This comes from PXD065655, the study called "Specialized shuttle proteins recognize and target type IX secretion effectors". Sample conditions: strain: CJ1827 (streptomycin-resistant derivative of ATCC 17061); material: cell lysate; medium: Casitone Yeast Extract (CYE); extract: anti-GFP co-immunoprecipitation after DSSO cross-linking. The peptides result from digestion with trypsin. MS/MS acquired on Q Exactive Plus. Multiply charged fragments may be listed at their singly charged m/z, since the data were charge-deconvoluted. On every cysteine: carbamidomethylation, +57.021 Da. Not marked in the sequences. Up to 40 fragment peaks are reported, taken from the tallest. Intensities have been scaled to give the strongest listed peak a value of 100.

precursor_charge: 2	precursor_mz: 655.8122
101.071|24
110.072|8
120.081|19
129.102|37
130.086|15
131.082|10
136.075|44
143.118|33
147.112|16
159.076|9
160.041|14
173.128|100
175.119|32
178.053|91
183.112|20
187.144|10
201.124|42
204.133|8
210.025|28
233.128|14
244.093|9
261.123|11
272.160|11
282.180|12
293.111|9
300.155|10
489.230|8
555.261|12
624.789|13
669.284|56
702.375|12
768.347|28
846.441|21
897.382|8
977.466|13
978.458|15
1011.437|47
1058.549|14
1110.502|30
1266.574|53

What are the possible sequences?
VTVNEVN[Deamidated]YTDR
Assignment confidence: 85%

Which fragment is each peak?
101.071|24 ?
110.072|8 ?
120.081|19 ?
129.102|37 ?
130.086|15 ?
131.082|10 ?
136.075|44 Y immonium
143.118|33 ?
147.112|16 ?
159.076|9 ?
160.041|14 ?
173.128|100 a2
175.119|32 y1
178.053|91 ?
183.112|20 b2-H2O
187.144|10 ?
201.124|42 b2
204.133|8 ?
210.025|28 ?
233.128|14 ?
244.093|9 internal NE
261.123|11 ?
272.160|11 ?
282.180|12 b3-H2O
293.111|9 ?
300.155|10 ?
489.230|8 ?
555.261|12 ?
624.789|13 ?
669.284|56 y5
702.375|12 ?
768.347|28 y6
846.441|21 ?
897.382|8 y7
977.466|13 ?
978.458|15 ?
1011.437|47 y8
1058.549|14 ?
1110.502|30 y9
1266.574|53 ?

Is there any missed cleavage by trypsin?
None.